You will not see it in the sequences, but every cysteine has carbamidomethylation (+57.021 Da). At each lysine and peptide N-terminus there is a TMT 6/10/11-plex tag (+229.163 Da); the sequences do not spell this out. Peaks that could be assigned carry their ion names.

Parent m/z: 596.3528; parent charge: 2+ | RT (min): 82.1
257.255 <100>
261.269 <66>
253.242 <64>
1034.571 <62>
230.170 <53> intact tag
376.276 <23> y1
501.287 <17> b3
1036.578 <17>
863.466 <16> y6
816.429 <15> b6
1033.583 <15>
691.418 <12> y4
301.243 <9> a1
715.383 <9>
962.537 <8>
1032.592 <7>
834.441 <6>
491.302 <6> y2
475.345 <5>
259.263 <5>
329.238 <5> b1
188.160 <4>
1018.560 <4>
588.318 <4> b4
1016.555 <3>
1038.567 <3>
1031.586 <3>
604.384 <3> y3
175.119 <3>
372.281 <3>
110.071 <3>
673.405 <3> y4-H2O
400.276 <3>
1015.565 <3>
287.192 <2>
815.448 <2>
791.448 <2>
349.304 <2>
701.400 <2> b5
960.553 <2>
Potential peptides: {"VGDSLDK": "98%"}
Modified residues: only the fixed ones; Molecular formula: C46[13C]8H92N10[15N]2O17; Monoisotopic mass: 1190.6912 Da; Error: -0.2 ppm; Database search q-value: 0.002; Organism: Mytilus galloprovincialis

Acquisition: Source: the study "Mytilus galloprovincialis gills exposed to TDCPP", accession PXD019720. The sample comes from Mytilus galloprovincialis. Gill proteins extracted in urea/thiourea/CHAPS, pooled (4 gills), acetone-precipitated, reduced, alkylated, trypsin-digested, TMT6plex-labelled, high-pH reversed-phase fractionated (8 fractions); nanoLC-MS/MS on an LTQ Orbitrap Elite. Experimental condition: run type: fraction series; material: gills; mixed conditions: control, solvent control (acetone) and TDCPP 10 µg/L at 7 and 28 days; extract: high pH reversed-phase peptide fraction; fraction: fraction 3. The proteins were cleaved with trypsin. The experiment used LTQ Orbitrap Elite as its mass spectrometer.